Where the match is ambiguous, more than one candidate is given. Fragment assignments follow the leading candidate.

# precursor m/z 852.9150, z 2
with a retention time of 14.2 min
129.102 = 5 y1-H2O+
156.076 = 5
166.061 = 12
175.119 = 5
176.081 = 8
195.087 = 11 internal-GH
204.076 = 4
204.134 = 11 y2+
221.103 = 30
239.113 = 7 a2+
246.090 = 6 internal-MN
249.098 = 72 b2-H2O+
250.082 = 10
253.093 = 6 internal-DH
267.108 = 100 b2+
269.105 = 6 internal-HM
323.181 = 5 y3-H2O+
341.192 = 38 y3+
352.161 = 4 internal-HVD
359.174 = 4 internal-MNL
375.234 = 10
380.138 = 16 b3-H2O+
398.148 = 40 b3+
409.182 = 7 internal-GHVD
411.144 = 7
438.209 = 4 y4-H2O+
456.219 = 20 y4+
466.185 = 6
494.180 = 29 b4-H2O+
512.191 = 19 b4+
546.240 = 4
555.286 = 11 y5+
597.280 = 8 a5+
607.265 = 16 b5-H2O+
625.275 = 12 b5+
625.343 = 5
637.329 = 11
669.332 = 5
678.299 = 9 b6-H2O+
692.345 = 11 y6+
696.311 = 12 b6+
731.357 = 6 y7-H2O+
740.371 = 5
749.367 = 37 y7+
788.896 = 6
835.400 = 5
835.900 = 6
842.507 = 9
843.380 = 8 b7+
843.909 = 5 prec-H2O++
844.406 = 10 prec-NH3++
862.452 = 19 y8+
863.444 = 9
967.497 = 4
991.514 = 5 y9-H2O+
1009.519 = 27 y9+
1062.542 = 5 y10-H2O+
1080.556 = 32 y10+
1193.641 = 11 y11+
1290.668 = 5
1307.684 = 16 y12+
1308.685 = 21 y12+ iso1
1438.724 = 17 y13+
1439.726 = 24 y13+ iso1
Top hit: EHMNLAFIGHVDHGK (confidence 0.99)
Elemental formula: C75H113N23O21S
Theoretical neutral mass: 1703.8202 Da
Precursor error: -2.8 ppm
Cleavages seen: 12 of 14
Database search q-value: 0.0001
Protein: Elongation factor 1-alpha (tuf, O27132)
Location: 6-20
Species: Methanothermobacter thermautotrophicus
Measured neutral mass: 1703.815 Da
Residues whose order the peaks leave open: E1-H2, G14-K15

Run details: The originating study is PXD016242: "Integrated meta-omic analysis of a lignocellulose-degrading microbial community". Sample details: organism: SEM1b microbial consortium (Ruminiclostridium thermocellum, Coprothermobacter proteolyticus, Methanothermobacter thermautotrophicus and others); material: cells from culture; medium: spruce cellulose medium; time: 18 h. Digest: trypsin. Acquired on Q Exactive with HCD.